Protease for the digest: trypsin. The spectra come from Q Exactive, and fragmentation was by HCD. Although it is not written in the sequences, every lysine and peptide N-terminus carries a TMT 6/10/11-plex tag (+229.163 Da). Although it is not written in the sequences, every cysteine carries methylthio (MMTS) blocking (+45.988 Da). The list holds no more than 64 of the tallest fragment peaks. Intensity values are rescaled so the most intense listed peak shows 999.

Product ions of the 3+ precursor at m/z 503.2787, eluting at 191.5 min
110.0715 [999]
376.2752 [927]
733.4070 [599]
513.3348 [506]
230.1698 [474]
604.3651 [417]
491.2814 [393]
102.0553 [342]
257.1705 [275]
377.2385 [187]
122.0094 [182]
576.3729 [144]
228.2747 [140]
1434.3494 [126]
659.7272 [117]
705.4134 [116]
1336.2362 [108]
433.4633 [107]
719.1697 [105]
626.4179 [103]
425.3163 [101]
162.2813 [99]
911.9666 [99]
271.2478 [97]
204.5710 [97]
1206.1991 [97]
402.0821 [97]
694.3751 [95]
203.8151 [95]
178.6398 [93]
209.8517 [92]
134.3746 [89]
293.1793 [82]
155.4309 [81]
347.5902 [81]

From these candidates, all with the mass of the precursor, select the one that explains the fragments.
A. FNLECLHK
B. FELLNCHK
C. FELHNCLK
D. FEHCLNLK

Best fit: A

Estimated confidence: confident
What each peak is: y(1) at 376.28, y(2) at 513.33, y(2)++ at 257.17, y(3) at 626.42, b(1) at 377.24, b(2) at 491.28, b(3) at 604.37, b(4) at 733.41, a(3) at 576.37, a(4) at 705.41, imm(E) at 102.06, imm(H) at 110.07, tag ion at 230.17